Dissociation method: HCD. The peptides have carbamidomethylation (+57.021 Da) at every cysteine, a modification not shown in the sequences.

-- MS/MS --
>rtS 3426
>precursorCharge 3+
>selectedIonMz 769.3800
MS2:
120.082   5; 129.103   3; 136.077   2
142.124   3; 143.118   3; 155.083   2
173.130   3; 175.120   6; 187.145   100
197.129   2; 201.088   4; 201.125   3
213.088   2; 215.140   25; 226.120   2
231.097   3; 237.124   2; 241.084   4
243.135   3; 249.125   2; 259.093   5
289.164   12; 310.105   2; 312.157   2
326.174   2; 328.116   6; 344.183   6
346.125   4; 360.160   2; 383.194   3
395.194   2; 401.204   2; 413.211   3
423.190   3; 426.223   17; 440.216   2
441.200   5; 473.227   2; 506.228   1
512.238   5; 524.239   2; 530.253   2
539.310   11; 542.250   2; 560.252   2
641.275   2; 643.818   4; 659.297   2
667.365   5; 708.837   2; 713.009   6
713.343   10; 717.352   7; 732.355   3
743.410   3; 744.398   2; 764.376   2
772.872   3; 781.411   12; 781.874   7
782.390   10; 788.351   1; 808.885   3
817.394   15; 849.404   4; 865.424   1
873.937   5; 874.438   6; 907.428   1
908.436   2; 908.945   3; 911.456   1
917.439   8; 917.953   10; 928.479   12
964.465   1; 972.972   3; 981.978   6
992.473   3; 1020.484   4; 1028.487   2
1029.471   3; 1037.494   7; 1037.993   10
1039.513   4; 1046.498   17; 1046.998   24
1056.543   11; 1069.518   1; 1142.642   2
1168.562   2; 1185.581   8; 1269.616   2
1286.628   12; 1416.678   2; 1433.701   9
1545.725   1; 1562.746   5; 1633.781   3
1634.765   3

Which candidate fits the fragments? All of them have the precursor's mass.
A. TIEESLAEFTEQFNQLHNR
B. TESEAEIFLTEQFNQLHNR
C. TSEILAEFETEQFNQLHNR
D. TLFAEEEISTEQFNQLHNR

Best fit: A

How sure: 99%
Peak labels:
a2	187.145
b2	215.140
y17^2 iso1	1046.998
y3	426.223
y17^2	1046.498
y13^2	817.394
y7	928.479
y10	1286.628
y2	289.164
y6	781.411
y4	539.310
y8	1056.543
y17-NH3^2	1037.993
y11	1433.701
y9	1185.581
y12^2	781.874
y11^2	717.352
y17-H2O^2	1037.494
y16^2	981.978
y14^2 iso1	874.438
y1	175.120
b3	344.183
internal EES-H2O	328.116
internal EE	259.093
y5	667.365
y14^2	873.937
y12	1562.746
immonium F	120.082
b9	1020.484
y10^2	643.818
internal AE	201.088
y8-NH3	1039.513
internal EES	346.125
internal EE-H2O	241.084
internal TE	231.097
internal SL	201.125
internal IE	243.135
y13	1633.781
y16-H2O^2	972.972
internal SL-CO	173.130
y12-H2O^2	772.872
y13-NH3^2	808.885
y15-NH3^2	908.945
b4	473.227
internal ESLA	401.204
y6-NH3	764.376
b5-H2O	542.250
internal FT	249.125
internal TE-H2O	213.088
b3-H2O	326.174
b2-H2O	197.129
y10-NH3	1269.616
y9-NH3	1168.562
y11-NH3^2	708.837
y11-NH3	1416.678
y12-NH3	1545.725
y7-NH3	911.456
y14-NH3^2	865.424
internal FTEQ	506.228